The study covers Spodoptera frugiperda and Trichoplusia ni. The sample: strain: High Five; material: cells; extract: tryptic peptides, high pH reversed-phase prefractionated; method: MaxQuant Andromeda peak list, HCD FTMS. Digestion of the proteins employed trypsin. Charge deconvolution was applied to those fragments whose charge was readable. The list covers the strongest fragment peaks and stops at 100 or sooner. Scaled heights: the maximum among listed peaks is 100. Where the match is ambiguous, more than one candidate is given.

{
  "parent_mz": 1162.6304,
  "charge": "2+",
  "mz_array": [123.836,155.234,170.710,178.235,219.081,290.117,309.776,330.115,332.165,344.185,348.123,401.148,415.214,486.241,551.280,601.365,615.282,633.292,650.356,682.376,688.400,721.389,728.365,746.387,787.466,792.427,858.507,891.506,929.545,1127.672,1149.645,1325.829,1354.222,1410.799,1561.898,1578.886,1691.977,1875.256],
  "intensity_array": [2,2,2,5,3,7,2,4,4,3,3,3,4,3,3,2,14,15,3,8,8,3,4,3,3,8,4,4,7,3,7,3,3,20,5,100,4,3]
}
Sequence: TLEAM[Oxidation]ALPAPADVVAAVSAVLGNK
Confidence in the match: probable
Elemental formula: C102H174N26O33S
Theoretical neutral mass: 2323.2457 Da
Error: +0.2 ppm
Bonds covered: 11 of 23
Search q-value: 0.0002
Protein match: Pyruvate dehydrogenase E1 component subunit beta (LOC113496524, A0A7E5VTA1)
Species: Trichoplusia ni
Residues the ladder does not order: T1-E3, M5-A6, P8-A9, P10-D12, A19-K24
Fragment assignments: 219.081 = int. AM[Oxidation] | 290.117 = int. AM[Oxidation]A | 330.115 = int. EAM[Oxidation]-H2O | 332.165 = int. M[Oxidation]AL | 344.185 = b3+ | 348.123 = int. EAM[Oxidation] | 415.214 = b4+ | 551.280 = int. PAPADV | 601.365 = y6+ | 615.282 = b6-H2O+ | 633.292 = b6+ | 682.376 = b7-CH4SO+ | 688.400 = y7+ | 728.365 = b7-H2O+ | 746.387 = b7+ | 787.466 = y8+ | 858.507 = y9+ | 929.545 = y10+ | 1127.672 = y12+ | 1410.799 = y15+ | 1578.886 = y17+ | 1691.977 = y18+